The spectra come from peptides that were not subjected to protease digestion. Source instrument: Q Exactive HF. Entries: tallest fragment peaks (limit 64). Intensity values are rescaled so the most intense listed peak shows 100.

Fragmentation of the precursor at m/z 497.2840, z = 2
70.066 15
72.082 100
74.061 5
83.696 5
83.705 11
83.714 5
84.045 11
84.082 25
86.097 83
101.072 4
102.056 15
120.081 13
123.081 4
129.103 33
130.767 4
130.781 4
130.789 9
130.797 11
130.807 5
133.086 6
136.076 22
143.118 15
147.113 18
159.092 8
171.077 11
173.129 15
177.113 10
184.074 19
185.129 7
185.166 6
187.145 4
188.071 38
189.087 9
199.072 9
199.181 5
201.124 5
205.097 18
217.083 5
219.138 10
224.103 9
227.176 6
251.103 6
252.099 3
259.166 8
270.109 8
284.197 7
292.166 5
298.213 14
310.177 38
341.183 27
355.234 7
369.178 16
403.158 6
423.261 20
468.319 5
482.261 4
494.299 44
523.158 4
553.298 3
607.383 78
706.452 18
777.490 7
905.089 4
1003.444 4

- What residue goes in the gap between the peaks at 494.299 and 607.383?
  The distance between the peaks is 113.084, which fits the residue mass of leucine or isoleucine (L/I), 113.084.

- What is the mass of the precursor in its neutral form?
  It is 992.553 Da, since (m/z − 1.00728) × 2 gives that value.

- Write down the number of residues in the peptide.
  It contains 9 residues.

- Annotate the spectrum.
  y1 +K 147.113, y2 +Y 310.177, y3 +L 423.261, y4 +A 494.299, y5 +L 607.383, y6 +V 706.452, y7 +A 777.490, b2 +ES 217.083, y1-H2O 129.103, y2-H2O 292.166, b2-H2O 199.072, b3-H2O 270.109, b4-H2O 369.178, b5-H2O 482.261, b6-H2O 553.298, a1 102.056, a2 189.087, internal LA 185.129, internal AVL 284.197, internal LAL 298.213, internal AVLA 355.234, V immonium 72.082, E-H2O immonium 84.045, K-NH3 immonium 84.082, L/I immonium 86.097, Y immonium 136.076

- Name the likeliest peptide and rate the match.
  ESAVLALYK (secure)

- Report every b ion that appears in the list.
  b2.

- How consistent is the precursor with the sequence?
  Against the calculated m/z of 497.2844, the error is -0.8 ppm.